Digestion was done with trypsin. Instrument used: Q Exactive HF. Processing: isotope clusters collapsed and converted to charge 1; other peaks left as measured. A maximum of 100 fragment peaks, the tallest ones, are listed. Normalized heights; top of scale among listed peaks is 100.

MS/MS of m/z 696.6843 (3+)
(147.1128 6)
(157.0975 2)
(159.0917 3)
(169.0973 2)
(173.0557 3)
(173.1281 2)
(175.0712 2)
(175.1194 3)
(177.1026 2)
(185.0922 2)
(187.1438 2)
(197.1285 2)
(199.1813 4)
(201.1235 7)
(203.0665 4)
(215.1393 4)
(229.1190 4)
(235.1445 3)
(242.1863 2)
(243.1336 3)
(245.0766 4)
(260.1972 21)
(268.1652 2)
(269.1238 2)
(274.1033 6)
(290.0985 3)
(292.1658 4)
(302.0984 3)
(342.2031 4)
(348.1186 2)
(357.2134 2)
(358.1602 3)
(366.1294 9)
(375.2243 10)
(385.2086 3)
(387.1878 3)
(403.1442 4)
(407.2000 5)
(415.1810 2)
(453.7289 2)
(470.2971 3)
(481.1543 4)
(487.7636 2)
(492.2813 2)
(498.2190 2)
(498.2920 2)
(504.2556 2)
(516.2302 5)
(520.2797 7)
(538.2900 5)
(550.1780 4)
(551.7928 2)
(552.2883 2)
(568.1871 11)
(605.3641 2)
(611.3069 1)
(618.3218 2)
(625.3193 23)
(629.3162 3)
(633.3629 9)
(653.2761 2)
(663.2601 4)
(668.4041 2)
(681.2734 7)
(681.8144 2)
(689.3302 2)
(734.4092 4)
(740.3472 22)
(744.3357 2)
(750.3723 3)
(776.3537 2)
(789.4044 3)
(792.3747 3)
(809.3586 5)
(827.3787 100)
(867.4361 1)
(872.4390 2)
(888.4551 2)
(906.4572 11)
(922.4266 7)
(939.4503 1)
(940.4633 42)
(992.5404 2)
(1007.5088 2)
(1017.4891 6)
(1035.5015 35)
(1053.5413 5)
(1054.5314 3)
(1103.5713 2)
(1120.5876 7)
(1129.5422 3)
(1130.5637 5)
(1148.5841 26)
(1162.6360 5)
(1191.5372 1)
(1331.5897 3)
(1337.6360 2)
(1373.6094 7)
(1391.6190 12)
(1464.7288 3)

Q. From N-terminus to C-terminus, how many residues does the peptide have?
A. Its length is 18 residues.

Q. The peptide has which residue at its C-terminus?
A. Lysine, written K.

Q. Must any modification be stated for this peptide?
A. Nope.

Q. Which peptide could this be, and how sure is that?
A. YKDILTGDELISDSYDLK
Assignment confidence: firm, 99%

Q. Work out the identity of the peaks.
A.
147.1128	y1
173.0557	internal-GD
173.1281	internal-IS-CO
175.0712	internal-SD-CO
187.1438	internal-LT-CO
197.1285	internal-LT-H2O
201.1235	internal-IS
203.0665	internal-SD
215.1393	internal-LT
229.1190	internal-DI
242.1863	y2-H2O
243.1336	internal-EL
245.0766	internal-DE
260.1972	y2
274.1033	internal-TGD
290.0985	internal-SDS
292.1658	b2
302.0984	internal-GDE
342.2031	internal-DIL
348.1186	internal-DSY-H2O
357.2134	y3-H2O
358.1602	internal-DEL
366.1294	internal-DSY
375.2243	y3
387.1878	internal-LTGD
403.1442	internal-TGDE
415.1810	internal-GDEL
453.7289	b8 2+
470.2971	internal-KDIL
481.1543	internal-DSYD
492.2813	a4
520.2797	b4
538.2900	y4
605.3641	a5
625.3193	y5
633.3629	b5
734.4092	b6
740.3472	y6
827.3787	y7
888.4551	b8-H2O
906.4572	b8
940.4633	y8
1007.5088	a9
1017.4891	b9-H2O
1035.5015	b9
1053.5413	y9
1120.5876	a10
1130.5637	b10-H2O
1148.5841	b10

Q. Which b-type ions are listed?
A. b2, b4, b5, b6, b8, b9 and b10.

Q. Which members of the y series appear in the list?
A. y1, y2, y3, y4, y5, y6, y7, y8 and y9.

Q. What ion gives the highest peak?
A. m/z 827.3787 is assigned as y7, that is, the last 7 residues (SDSYDLK), charge 1+.

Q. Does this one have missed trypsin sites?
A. The count is 1, after K2.